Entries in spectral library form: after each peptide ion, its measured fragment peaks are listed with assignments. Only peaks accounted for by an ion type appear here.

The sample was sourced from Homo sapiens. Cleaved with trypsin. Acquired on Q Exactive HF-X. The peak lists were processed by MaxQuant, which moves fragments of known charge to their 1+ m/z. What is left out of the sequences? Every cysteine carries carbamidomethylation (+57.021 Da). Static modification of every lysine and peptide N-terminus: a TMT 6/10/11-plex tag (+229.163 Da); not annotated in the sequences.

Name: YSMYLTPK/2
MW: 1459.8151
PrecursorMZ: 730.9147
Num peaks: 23
136.0757 9 Y immonium
230.1704 100 intact tag
365.2386 12 a1
376.2759 25 y1
393.2335 19 b1
452.2709 4 a2
473.3286 78 y2
480.2657 19 b2
574.3768 17 y3
583.3104 9 a3
611.3065 22 b3
687.4633 8 y4
746.3755 9 a4
774.3702 32 b4
850.5262 6 y5
859.4582 4 a5
887.4540 26 b5
960.5078 4 a6
970.4904 3 b6-18
981.5661 4 y6
988.5014 21 b6
1068.5980 6 y7
1460.8300 92 parent
Probability correct: 0.99

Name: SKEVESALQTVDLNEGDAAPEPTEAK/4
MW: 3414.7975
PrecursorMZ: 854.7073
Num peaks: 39
171.1128 6 internal-PT-28
199.1078 20 internal-PT
201.1234 7 internal-TV
226.0822 4 internal-NE-18
227.1027 19 internal-PE
230.1703 49 intact tag
244.0929 14 internal-NE
316.1503 6 internal-VES
376.2757 40 y1
416.1413 6 internal-NEGD
447.3128 42 y2
487.3076 10 internal-KE
576.3550 16 y3
677.4036 14 y4
756.4453 5 y5-18
774.4562 100 y5
902.5709 5 b4
903.5002 4 y6
982.5414 4 y7-18
1000.5520 74 y7
1031.6141 12 b5
1071.5881 7 y8
1118.6466 13 b6
1161.6884 6 a7
1171.6720 7 b7-18
1189.6837 55 b7
1302.7679 60 b8
1402.8331 8 a9
1430.8268 66 b9
1513.8633 55 b10-18
1531.8746 42 b10
1612.9323 17 b11-18
1630.9445 8 b11
1727.9580 7 b12-18
1745.9698 86 b12
1859.0543 9 b13
1973.0979 5 b14
2102.1384 13 b15
2274.1892 5 b17
Probability correct: 0.99

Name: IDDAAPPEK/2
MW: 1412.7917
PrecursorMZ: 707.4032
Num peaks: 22
230.1703 72 intact tag
302.0987 2 internal-DDA
315.2594 11 a1
324.1554 2 internal-PPE
343.2542 9 b1
376.2756 29 y1
458.2812 17 b2
505.3181 3 y2
573.3084 51 b3
602.3712 18 y3
616.3497 3 a4
644.3457 28 b4
687.3878 11 a5
699.4244 87 y4
715.3826 39 b5
770.4620 9 y5
812.4347 3 b6
841.4988 10 y6
956.5253 4 y7
1038.5294 2 b8
1071.5544 5 y8
1413.7994 100 parent
Probability correct: 0.99

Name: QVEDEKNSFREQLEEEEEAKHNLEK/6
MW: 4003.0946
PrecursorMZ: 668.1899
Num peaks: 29
102.0550 21 E immonium
110.0713 57 H immonium
120.0809 4 F immonium
230.1706 100 intact tag
252.1093 4 internal-HN
358.2289 11 b1
376.2761 49 y1
429.3026 7 a2
457.2973 6 b2
487.3084 5 y2-18
505.3174 31 y2
618.4030 14 y3
701.3660 10 b4
732.4459 11 y4
869.5052 5 y5
1949.0146 10 b12
2034.1064 8 a13
2062.1018 5 b13
2163.1489 6 a14
2191.1421 18 b14
2292.1929 9 a15
2320.1863 19 b15
2449.2302 15 b16
2550.2766 5 a17
2578.2700 12 b17
2707.3113 9 b18
2778.3601 5 b19
3107.6140 8 a20
3135.6079 15 b20
Probability correct: 0.99

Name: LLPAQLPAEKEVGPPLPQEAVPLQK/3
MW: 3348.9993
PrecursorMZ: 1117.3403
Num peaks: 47
226.1185 5 internal-PQ
230.1702 46 intact tag
252.1349 3 internal-GPP
297.1556 9 internal-PAQ
308.1967 3 internal-PPL
315.2591 17 a1
339.2025 2 internal-QLP
343.2542 61 b1
355.1609 7 internal-PQE
376.2755 18 y1
410.2394 5 internal-LPAQ
426.1982 9 internal-PQEA
428.3431 10 a2
456.3381 66 b2
487.3071 3 y2-17
504.3340 12 y2
525.2665 6 internal-PQEAV
617.4178 2 y3
624.4280 5 b4
714.4713 100 y4
724.4921 3 a5
752.4868 15 b5
784.4404 5 internal-PAEKE
813.5394 9 y5
837.5758 3 a6
865.5711 14 b6
883.5090 4 internal-PAEKEV
884.5762 7 y6
1013.6188 4 y7
1238.7299 24 y9
1519.9611 6 b10
1545.9200 21 y12
1602.9432 7 y13
1621.0094 8 a11
1649.0037 26 b11
1720.0782 6 a12
1748.0724 16 b12
1805.0935 26 b13
1902.1484 6 b14
2084.2913 9 a16
2112.2832 16 b16
2466.4358 5 b19
2485.4438 10 y19
2537.4744 4 b20
2636.5435 5 b21
2894.6821 13 y23
3350.0022 26 parent
Probability correct: 0.99